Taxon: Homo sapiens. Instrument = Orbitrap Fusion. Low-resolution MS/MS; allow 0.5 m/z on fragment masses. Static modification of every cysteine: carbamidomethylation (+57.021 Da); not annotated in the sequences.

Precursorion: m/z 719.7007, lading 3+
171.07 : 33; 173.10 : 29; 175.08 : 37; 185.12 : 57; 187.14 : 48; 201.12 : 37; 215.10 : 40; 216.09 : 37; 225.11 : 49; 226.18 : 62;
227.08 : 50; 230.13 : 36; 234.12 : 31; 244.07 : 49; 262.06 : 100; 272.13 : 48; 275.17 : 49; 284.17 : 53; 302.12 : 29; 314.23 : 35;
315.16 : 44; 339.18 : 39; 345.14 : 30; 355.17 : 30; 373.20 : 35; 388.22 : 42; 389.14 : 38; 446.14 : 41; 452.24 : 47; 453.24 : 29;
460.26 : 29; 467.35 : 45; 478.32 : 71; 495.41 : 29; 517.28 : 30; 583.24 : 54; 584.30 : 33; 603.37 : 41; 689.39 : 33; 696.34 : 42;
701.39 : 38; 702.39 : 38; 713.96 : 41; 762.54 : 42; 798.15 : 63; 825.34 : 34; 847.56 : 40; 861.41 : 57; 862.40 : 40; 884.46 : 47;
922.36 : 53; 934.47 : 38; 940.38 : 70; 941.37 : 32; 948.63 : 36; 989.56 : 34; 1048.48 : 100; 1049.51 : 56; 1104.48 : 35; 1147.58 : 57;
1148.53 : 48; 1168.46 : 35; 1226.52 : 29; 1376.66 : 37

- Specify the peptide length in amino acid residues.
  Its length is 20 residues.

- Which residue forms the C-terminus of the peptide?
  Residue: lysine (K).

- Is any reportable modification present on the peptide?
  Yes, it has a heavy SILAC label on K15 and a heavy SILAC label on K20.

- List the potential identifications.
  TCTTVAFTQVNSEDK[Label:13C(6)15N(2)]GALAK[Label:13C(6)15N(2)]
Assignment confidence: high

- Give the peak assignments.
  173.10 [b3-18^2]; 226.18 [y2]; 234.12 [a2 or y5^2]; 244.07 [b2-18]; 262.06 [b2]; 302.12 [y6^2]; 339.18 [y3]; 345.14 [b3-18]; 446.14 [b4-18]; 467.35 [y5]; 603.37 [y6]; 713.96 [parent-18^3]; 762.54 [y14^2]; 798.15 [y15^2]; 847.56 [y8 or y16^2]; 934.47 [y9]; 948.63 [y18^2]; 1048.48 [y10]; 1049.51 [y10+i]; 1147.58 [y11]; 1148.53 [y11+i]; 1376.66 [y13]

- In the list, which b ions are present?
  b2.

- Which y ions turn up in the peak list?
  y2, y3, y5, y6, y9, y10, y11, y13, y14, y15 and y18.